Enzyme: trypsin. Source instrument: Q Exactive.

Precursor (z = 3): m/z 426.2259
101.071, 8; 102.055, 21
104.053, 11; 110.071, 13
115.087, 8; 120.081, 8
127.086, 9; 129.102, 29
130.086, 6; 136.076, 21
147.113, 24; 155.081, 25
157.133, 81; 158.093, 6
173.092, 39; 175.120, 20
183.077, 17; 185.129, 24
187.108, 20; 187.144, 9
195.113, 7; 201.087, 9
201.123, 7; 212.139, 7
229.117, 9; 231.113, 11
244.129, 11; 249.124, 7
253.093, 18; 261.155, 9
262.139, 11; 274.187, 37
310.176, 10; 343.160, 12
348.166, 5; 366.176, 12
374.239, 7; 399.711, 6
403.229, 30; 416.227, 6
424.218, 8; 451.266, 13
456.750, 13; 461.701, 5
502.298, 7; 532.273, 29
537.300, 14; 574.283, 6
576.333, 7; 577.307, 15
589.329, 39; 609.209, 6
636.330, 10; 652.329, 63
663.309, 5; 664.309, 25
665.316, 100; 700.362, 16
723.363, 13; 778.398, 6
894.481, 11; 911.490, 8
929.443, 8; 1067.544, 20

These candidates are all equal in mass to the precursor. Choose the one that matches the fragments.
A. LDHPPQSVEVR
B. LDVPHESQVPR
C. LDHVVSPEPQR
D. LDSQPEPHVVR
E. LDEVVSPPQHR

Best fit: A

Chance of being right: 0.99
Fragment assignments: 589.329 = y5; 274.187 = y2; 403.229 = y3; 102.055 = immonium E; 175.120 = y1; 700.362 = y6-NH3; 110.071 = immonium H; 366.176 = b3; 229.117 = b2; 101.071 = immonium Q; 911.490 = y8; 502.298 = y4; 201.123 = a2; 158.093 = y1-NH3; 348.166 = b3-H2O